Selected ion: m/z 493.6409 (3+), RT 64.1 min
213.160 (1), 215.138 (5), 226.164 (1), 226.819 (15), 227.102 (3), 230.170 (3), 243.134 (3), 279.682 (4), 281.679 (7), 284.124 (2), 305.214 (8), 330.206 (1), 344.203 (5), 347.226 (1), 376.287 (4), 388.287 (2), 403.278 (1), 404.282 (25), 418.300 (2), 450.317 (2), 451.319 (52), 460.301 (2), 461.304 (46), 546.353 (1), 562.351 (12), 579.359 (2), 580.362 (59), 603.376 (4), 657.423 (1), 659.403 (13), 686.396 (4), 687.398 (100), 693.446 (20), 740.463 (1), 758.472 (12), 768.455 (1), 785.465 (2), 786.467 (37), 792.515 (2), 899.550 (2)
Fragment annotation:
b4	687.398
y2	580.362
y1	451.319
b2	461.304
b5	786.467
b1	404.282
y3	693.446
a4	659.403
y2-H2O	562.351
a5	758.472
tag ion	305.214
y2-H2O++	281.679
LE-CO internal	215.138
a1	376.287
LE internal	243.134
PE internal	227.102
GPE internal	284.124
b6	899.550
y4	792.515
y3++	347.226
y1++	226.164
VL internal	213.160
b5-H2O	768.455
First choice: [TMTpro]-VGPEVLEK[TMTpro] (0.99)
PTMs: a TMTpro tag on the N-terminus and a TMTpro tag on K8
Monoisotopic mass: 1477.9001 Da
Mass error: +0.5 ppm
Explained intensity: 89%
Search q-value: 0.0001
Taxon: Bdellovibrio bacteriovorus

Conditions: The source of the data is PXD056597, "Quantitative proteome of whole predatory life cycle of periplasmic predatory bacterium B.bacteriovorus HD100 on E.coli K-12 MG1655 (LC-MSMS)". Organism(s): Bdellovibrio bacteriovorus HD100. Conditions of this sample: strain: HD100 and K-12 MG1655; material: cell pellet; genotype: wild type; medium: Ca/HEPES buffer. Digestion protease: trypsin. The instrument was Orbitrap Fusion Lumos.